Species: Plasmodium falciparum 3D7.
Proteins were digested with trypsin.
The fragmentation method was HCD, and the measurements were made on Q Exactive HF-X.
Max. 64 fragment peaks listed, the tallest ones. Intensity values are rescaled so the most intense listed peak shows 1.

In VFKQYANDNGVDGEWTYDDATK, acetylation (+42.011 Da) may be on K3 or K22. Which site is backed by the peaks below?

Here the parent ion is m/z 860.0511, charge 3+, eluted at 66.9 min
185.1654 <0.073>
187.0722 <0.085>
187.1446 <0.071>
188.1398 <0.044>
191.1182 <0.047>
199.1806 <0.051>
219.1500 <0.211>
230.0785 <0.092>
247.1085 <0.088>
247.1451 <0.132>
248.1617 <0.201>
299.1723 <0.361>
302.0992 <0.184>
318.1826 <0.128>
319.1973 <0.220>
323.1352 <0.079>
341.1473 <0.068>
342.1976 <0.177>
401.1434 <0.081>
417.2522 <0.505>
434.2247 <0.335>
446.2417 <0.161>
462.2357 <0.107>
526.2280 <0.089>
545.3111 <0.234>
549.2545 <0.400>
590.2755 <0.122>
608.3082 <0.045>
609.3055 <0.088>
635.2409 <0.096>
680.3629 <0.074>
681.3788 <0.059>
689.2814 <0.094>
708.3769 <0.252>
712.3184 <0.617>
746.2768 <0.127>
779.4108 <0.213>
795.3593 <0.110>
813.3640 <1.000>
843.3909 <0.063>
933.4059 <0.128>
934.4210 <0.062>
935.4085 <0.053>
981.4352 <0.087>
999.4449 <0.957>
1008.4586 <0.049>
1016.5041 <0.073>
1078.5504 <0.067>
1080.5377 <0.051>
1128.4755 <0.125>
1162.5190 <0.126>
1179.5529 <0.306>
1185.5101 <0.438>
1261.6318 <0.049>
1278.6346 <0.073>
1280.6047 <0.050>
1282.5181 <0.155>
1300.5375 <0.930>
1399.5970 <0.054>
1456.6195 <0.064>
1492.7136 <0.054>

The site of modification is K3; the peptide is VFK[Acetyl]QYANDNGVDGEWTYDDATK. K3 fits y7 at 813.3640, y8 at 999.4449 and y11 at 1300.5375; the alternative, K22, fails to.

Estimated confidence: highly likely, 90%
Marked peaks: 187.0722 -> internal GE; 219.1500 -> a2; 230.0785 -> internal ND; 247.1451 -> b2; 248.1617 -> y2; 299.1723 -> internal K[Acetyl]Q; 302.0992 -> internal DGE; 318.1826 -> internal FK[Acetyl]; 319.1973 -> y3; 401.1434 -> internal NDNG; 417.2522 -> b3; 434.2247 -> y4; 446.2417 -> internal FK[Acetyl]Q; 462.2357 -> internal K[Acetyl]QY; 545.3111 -> b4; 549.2545 -> y5; 590.2755 -> b10 2+; 609.3055 -> internal FK[Acetyl]QY; 708.3769 -> b5; 712.3184 -> y6; 779.4108 -> b6; 795.3593 -> y7-H2O; 813.3640 -> y7; 981.4352 -> y8-H2O; 999.4449 -> y8; 1128.4755 -> y9; 1162.5190 -> b10-NH3; 1179.5529 -> b10; 1185.5101 -> y10; 1278.6346 -> b11; 1282.5181 -> y11-H2O; 1300.5375 -> y11; 1399.5970 -> y12; 1456.6195 -> y13